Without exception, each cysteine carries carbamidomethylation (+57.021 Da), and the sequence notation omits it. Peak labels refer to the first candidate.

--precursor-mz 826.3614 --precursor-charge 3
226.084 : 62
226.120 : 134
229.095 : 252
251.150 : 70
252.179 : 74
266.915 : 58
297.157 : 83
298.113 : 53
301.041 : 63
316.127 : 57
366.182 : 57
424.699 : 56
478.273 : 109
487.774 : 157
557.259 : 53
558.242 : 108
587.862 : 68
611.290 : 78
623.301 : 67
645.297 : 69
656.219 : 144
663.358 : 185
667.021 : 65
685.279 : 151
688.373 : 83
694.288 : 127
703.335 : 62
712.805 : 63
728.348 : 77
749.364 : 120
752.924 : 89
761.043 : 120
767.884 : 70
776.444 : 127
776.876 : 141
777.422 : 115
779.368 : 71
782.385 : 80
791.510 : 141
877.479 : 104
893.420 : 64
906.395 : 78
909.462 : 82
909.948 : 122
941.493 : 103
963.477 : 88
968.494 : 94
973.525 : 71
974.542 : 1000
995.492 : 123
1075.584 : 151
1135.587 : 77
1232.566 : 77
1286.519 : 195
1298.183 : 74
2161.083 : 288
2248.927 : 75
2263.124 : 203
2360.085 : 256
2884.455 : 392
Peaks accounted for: {"252.18": "y2 +AR(+6)", "478.27": "y4 +PE", "663.36": "y6 +GQ", "776.44": "y7 +L", "877.48": "y8 +T", "974.54": "y9 +P", "487.77": "y9^2", "1075.58": "y10 +T"}
Call: SS(ph)PVNNHHS(ph)PGQTPTLGQPEAR(+6) (confidence 0.50); or S(ph)SPVNNHHS(ph)PGQTPTLGQPEAR(+6) (confidence 0.25); or S(ph)S(ph)PVNNHHSPGQTPTLGQPEAR(+6) (confidence 0.10); or another sequence or form (confidence 0.15)

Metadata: Biological source: Homo sapiens. The proteins had been digested by trypsin. Spectra were acquired on Q Exactive HF-X. The peak lists were processed by MaxQuant, which moves fragments of known charge to their 1+ m/z.